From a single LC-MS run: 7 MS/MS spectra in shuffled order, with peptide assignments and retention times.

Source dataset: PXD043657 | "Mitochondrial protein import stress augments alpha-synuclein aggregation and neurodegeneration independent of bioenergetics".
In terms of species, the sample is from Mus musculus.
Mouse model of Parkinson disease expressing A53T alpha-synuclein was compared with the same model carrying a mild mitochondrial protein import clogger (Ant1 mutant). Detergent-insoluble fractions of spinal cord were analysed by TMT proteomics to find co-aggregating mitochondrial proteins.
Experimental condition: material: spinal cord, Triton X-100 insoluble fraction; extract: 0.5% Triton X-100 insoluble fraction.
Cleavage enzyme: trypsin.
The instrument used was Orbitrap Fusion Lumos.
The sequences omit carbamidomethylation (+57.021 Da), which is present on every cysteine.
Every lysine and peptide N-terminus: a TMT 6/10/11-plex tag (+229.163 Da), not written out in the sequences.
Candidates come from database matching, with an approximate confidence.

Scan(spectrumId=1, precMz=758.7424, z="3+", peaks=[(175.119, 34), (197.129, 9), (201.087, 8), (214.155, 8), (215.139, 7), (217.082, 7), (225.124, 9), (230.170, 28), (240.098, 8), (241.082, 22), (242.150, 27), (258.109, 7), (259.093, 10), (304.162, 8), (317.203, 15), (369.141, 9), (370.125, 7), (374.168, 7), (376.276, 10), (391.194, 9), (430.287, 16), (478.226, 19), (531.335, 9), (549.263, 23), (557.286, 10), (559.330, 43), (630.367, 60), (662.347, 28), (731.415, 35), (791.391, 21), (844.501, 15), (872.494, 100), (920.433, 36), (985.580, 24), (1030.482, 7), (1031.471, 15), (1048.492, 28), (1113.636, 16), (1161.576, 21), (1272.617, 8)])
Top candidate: SLEAEILQLQEELASSER - 0.99
Fragment assignments: y1 = 175.119 | int EA = 201.087 | int LQ-CO = 214.155 | int SE = 217.082 | intact tag = 230.170 | int QE-H2O = 240.098 | int EE-H2O = 241.082 | int LQ = 242.150 | int QE = 258.109 | int EE = 259.093 | y2 = 304.162 | b1 = 317.203 | y3-NH3 = 374.168 | y3 = 391.194 | b2 = 430.287 | y4 = 478.226 | a3 = 531.335 | y5 = 549.263 | b3 = 559.330 | b4 = 630.367 | y6 = 662.347 | y7 = 791.391 | a6 = 844.501 | b6 = 872.494 | y8 = 920.433 | b7 = 985.580 | y9-H2O = 1030.482 | y9-NH3 = 1031.471 | y9 = 1048.492 | b8 = 1113.636 | y10 = 1161.576 | y11-NH3 = 1272.617
Retention time: 128.8 min

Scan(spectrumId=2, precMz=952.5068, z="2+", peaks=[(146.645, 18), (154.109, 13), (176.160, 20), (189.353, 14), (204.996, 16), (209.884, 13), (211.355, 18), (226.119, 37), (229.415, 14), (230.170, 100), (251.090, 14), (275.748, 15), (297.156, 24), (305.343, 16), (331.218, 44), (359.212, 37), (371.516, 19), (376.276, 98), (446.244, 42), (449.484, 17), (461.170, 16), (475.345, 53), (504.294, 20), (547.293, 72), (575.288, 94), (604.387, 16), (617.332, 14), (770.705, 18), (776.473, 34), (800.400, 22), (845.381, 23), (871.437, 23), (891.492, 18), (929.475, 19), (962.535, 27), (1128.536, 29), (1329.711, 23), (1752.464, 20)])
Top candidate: ESEPQAAADATEVK - 0.99
Fragment assignments: int PQ = 226.119 | intact tag = 230.170 | int PQA = 297.156 | a1 = 331.218 | b1 = 359.212 | y1 = 376.276 | b2 = 446.244 | y2 = 475.345 | a3 = 547.293 | b3 = 575.288 | y3 = 604.387 | y5 = 776.473 | b5 = 800.400 | b6 = 871.437 | y6 = 891.492 | y7 = 962.535 | b9 = 1128.536 | y11 = 1329.711
Retention time: 67.9 min

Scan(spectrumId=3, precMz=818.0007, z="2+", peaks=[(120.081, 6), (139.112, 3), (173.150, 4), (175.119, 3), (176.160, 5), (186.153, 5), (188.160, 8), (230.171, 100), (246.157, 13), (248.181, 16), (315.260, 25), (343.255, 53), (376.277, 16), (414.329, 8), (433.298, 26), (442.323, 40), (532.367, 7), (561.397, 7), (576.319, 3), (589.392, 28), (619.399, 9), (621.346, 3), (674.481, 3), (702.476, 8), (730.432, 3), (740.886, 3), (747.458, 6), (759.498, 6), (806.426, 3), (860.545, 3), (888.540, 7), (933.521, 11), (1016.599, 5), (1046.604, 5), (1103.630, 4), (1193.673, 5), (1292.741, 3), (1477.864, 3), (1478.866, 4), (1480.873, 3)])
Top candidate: LVFLGEQSVGK - 0.99
Fragment assignments: imm(F) = 120.081 | intact tag = 230.171 | a1 = 315.260 | b1 = 343.255 | y1 = 376.277 | a2 = 414.329 | y2 = 433.298 | b2 = 442.323 | y3 = 532.367 | a3 = 561.397 | b3 = 589.392 | y4 = 619.399 | a4 = 674.481 | b4 = 702.476 | y5-NH3 = 730.432 | y5 = 747.458 | b5 = 759.498 | a6 = 860.545 | b6 = 888.540 | y7 = 933.521 | b7 = 1016.599 | y8 = 1046.604 | b8 = 1103.630 | y9 = 1193.673 | y10 = 1292.741
Retention time: 99.1 min

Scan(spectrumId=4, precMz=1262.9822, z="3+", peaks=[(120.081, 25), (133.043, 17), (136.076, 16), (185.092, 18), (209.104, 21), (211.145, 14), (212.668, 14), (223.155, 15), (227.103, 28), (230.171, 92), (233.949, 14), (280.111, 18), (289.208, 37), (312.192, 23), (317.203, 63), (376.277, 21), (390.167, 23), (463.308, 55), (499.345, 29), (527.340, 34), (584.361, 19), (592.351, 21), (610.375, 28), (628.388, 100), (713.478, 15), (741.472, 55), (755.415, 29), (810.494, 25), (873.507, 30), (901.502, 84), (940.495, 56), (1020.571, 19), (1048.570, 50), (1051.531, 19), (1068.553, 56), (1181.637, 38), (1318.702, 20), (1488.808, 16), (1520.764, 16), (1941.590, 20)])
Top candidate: SPLTICFPEYTGPSAFTEAVAHIQGQYESK - 0.99
Fragment assignments: imm(F) = 120.081 | imm(C(cam)) = 133.043 | imm(Y) = 136.076 | int PS = 185.092 | int AH = 209.104 | int PL = 211.145 | y2-H2O++ = 223.155 | int PE = 227.103 | intact tag = 230.171 | a1 = 289.208 | int PLT = 312.192 | b1 = 317.203 | y1 = 376.277 | int PEY = 390.167 | y2 = 463.308 | a3 = 499.345 | b3 = 527.340 | y3 = 592.351 | b4-H2O = 610.375 | b4 = 628.388 | a5 = 713.478 | b5 = 741.472 | y4 = 755.415 | a6 = 873.507 | b6 = 901.502 | y6 = 940.495 | a7 = 1020.571 | b7 = 1048.570 | y7-NH3 = 1051.531 | y7 = 1068.553 | y8 = 1181.637 | y9 = 1318.702 | y11 = 1488.808 | b11-H2O = 1520.764
Retention time: 127.3 min

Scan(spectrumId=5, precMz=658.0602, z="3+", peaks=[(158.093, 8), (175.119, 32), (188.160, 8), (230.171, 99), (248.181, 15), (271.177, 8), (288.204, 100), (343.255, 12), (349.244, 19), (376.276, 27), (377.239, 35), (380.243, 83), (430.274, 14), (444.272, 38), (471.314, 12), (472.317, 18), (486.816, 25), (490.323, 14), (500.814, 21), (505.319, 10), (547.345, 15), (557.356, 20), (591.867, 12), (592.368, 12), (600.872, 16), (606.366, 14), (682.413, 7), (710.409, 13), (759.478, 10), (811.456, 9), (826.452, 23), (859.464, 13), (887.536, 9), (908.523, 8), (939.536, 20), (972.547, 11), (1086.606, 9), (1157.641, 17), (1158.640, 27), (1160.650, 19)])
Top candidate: KGDQILSVNGVDLR - 0.99
Fragment assignments: y1-NH3 = 158.093 | y1 = 175.119 | intact tag = 230.171 | y2-NH3 = 271.177 | y2 = 288.204 | b3++ = 380.243 | b4++ = 444.272 | b5++ = 500.814 | b6++ = 557.356 | b7-H2O++ = 591.867 | b7-H2O++ isotope = 592.368 | b7++ = 600.872 | b3 = 759.478 | y8 = 859.464 | b4 = 887.536 | y9 = 972.547
Probable second peptide in the scan: FLGYTEK, 2+, precursor 658.39. Ions: y1 = 376.276 | b2 = 490.323 | y2 = 505.319 | b3 = 547.345 | y3 = 606.366 | b4 = 710.409 | b5 = 811.456 | y5 = 826.452 | y6 = 939.536
Retention time: 88.0 min

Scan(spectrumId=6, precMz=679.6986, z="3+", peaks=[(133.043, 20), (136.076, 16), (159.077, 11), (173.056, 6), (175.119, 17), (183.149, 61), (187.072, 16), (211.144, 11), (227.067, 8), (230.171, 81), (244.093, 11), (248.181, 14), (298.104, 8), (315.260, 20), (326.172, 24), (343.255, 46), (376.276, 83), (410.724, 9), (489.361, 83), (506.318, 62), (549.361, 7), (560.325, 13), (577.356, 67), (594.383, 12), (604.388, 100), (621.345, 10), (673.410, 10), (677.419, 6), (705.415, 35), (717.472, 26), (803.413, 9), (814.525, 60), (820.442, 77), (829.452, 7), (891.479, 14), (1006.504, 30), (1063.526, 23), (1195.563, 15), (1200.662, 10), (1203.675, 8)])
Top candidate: LYAQDADGCPIDIK - 0.99
Fragment assignments: imm(C(cam)) = 133.043 | imm(Y) = 136.076 | int DA-CO = 159.077 | int DG = 173.056 | int PI-CO = 183.149 | int DA = 187.072 | int PI = 211.144 | intact tag = 230.171 | int QD = 244.093 | a1 = 315.260 | int PID = 326.172 | b1 = 343.255 | y1 = 376.276 | y2 = 489.361 | b2 = 506.318 | a3 = 549.361 | b3 = 577.356 | y3 = 604.388 | a4 = 677.419 | b4 = 705.415 | y4 = 717.472 | b5-NH3 = 803.413 | y5 = 814.525 | b5 = 820.442 | b6 = 891.479 | b7 = 1006.504 | b8 = 1063.526
Retention time: 95.3 min

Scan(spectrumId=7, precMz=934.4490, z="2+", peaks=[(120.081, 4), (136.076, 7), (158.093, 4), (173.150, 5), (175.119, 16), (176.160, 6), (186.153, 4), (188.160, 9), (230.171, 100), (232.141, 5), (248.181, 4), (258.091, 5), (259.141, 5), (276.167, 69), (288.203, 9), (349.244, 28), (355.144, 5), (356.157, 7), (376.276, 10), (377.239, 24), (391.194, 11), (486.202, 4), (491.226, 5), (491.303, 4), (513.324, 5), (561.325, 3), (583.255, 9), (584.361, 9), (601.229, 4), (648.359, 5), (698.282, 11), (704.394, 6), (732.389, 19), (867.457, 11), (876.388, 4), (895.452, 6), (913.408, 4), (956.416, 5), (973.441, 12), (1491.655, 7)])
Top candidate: FPSGNYPPCLDDTR - 0.99
Fragment assignments: imm(F) = 120.081 | imm(Y) = 136.076 | y1-NH3 = 158.093 | y1 = 175.119 | intact tag = 230.171 | int PC = 258.091 | y2-NH3 = 259.141 | y2 = 276.167 | a1 = 349.244 | int PPC = 355.144 | int PSGN = 356.157 | b1 = 377.239 | y3 = 391.194 | int PCLD = 486.202 | b3 = 561.325 | int PPCLD = 583.255 | int PCLDD = 601.229 | int PPCLDD = 698.282 | a5 = 704.394 | b5 = 732.389 | a6 = 867.457 | y7 = 876.388 | b6 = 895.452 | y8-NH3 = 956.416 | y8 = 973.441 | y13 = 1491.655
Retention time: 87.2 min